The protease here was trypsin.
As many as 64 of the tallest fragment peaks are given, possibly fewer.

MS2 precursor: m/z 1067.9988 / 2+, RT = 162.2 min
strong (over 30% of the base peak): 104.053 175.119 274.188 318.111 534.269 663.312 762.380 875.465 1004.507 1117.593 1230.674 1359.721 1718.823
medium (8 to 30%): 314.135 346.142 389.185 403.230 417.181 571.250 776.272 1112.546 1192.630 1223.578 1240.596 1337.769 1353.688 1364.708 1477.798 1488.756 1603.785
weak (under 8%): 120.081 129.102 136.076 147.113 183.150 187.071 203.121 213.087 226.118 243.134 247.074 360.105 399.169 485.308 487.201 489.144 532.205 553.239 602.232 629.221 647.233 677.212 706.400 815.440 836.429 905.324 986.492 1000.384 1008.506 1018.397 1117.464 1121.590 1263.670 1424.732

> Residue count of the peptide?
It contains 18 residues.

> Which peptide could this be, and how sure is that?
  ADMVDDEELLELVEMEVR	0.99

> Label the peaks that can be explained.
175.119 -> y1, 274.188 -> y2, 403.230 -> y3, 534.269 -> y4, 663.312 -> y5, 762.380 -> y6, 875.465 -> y7, 1004.507 -> y8, 1117.593 -> y9, 1230.674 -> y10, 1359.721 -> y11, 1488.756 -> y12, 1603.785 -> y13, 1718.823 -> y14, 187.071 -> b2, 318.111 -> b3, 417.181 -> b4, 532.205 -> b5, 647.233 -> b6, 776.272 -> b7, 905.324 -> b8, 1018.397 -> b9, 986.492 -> y8-H2O, 399.169 -> b4-H2O, 629.221 -> b6-H2O, 1000.384 -> b9-H2O, 389.185 -> a4, 243.134 -> EL internal, 247.074 -> DM internal, 346.142 -> DMV internal, 360.105 -> DDE internal, 487.201 -> DEEL internal, 489.144 -> DDEE internal, 104.053 -> Imm-M